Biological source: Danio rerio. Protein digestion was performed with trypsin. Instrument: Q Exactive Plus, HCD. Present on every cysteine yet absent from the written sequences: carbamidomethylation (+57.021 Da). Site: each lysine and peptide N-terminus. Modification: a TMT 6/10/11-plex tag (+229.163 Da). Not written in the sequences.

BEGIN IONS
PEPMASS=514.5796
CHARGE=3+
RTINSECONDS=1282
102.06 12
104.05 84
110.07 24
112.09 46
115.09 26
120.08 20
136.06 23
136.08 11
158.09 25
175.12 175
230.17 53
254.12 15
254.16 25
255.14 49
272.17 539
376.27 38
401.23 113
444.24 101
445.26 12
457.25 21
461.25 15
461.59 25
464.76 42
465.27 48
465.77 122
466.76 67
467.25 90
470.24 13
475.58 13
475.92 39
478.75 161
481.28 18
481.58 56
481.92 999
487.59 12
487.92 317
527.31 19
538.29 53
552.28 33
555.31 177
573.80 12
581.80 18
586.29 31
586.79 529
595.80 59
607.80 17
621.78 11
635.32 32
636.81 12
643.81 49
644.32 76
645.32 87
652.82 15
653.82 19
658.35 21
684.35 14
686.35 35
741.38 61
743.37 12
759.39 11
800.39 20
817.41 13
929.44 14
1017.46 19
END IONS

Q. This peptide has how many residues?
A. A total of 13 residues.

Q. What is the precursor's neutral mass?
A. Computed: 1540.717 Da. Method: (m/z − 1.00728) × 3.

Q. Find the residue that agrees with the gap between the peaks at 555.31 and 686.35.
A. The observed gap, 131.04, agrees with the residue mass of methionine (M), 131.04.

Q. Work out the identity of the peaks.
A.
* 175.12 = y1 +R
* 272.17 = y2 +P
* 401.23 = b3 +GGG
* 555.31 = b5 +PG
* 686.35 = b6 +M
* 743.37 = b7 +G
* 800.39 = b8 +G
* 478.75 = b9^2+ +R
* 552.28 = b10^2+ +F
* 158.09 = y1-17
* 254.16 = y2-18
* 255.14 = y2-17
* 586.79 = b11-98^2+
* 635.32 = b12-98^2+
* 527.31 = a5
* 658.35 = a6
* 481.92 = prec-98^3+
* 104.05 = immonium M
* 112.09 = immonium R-17
* 120.08 = immonium F
* 230.17 = whole tag

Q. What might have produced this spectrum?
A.
1) GGGPGMGGRFS[Phospho]PR | 99%

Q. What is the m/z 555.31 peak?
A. The annotation at m/z 555.31 is b5, which stands for the first 5 residues (GGGPG), charge 1+.

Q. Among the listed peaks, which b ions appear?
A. b3, b5, b6, b7, b8, b9 and b10.

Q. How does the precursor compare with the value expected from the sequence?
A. The mass error is -0.2 ppm, as the calculated m/z is 514.5797.